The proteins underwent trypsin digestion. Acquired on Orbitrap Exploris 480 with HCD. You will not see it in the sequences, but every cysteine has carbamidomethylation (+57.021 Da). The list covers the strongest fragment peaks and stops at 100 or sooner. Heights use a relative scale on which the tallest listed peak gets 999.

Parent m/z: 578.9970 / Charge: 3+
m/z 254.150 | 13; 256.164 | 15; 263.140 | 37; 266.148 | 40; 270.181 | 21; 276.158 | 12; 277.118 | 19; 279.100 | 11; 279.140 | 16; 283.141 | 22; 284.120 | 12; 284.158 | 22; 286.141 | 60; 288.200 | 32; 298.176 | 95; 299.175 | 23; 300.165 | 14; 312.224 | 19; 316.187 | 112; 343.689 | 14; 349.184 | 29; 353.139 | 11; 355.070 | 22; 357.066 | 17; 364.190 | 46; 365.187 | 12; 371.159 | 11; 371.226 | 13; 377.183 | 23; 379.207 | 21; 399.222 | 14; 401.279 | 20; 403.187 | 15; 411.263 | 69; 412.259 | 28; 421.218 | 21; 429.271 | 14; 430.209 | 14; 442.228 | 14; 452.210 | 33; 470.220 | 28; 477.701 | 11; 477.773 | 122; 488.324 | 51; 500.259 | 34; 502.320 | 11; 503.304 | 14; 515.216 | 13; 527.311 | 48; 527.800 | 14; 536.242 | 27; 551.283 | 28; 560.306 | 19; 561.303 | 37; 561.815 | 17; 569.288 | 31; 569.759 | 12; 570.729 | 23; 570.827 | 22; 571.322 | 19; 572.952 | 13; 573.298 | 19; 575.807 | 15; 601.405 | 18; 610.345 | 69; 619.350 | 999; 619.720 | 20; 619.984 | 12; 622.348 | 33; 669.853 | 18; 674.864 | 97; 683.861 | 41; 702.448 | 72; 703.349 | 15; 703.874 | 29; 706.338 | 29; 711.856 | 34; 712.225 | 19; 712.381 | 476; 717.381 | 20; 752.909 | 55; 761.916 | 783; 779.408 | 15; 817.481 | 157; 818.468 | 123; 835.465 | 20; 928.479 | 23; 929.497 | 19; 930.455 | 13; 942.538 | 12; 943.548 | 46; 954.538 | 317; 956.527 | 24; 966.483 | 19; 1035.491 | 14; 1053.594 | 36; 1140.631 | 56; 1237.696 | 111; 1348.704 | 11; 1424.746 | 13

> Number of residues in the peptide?
Number of residues: 16.

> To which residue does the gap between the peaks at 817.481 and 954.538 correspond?
Gap: 137.057 | Match: histidine (H) | Residue mass: 137.059

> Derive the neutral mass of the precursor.
Multiplying (m/z − 1.00728) by 3 gives a neutral mass of 1733.969 Da.

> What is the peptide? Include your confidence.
{"VLVGEPSVHDTISILR": "99%"}

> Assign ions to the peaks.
{"288.200": "y2", "401.279": "y3", "488.324": "y4", "601.405": "y5", "702.448": "y6", "817.481": "y7", "954.538": "y8", "477.773": "y8^2+", "1053.594": "y9", "527.311": "y9^2+", "1140.631": "y10", "570.827": "y10^2+", "1237.696": "y11", "619.350": "y11^2+", "683.861": "y12^2+", "712.381": "y13^2+", "761.916": "y14^2+", "818.468": "y15^2+", "312.224": "b3", "561.815": "y10-H2O^2+", "610.345": "y11-H2O^2+", "1348.704": "y12-H2O", "674.864": "y12-H2O^2+", "703.874": "y13-NH3^2+", "752.909": "y14-H2O^2+", "270.181": "int(LVG)", "286.141": "int(VGE)", "371.159": "int(GEPS)", "399.222": "int(LVGE)", "421.218": "int(PSVH)"}

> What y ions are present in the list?
y2, y3, y4, y5, y6, y7, y8, y9, y10, y11, y12, y13, y14 and y15.

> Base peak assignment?
Assignment for m/z 619.350: y11^2+, i.e. the last 11 residues (PSVHDTISILR), charge 2+.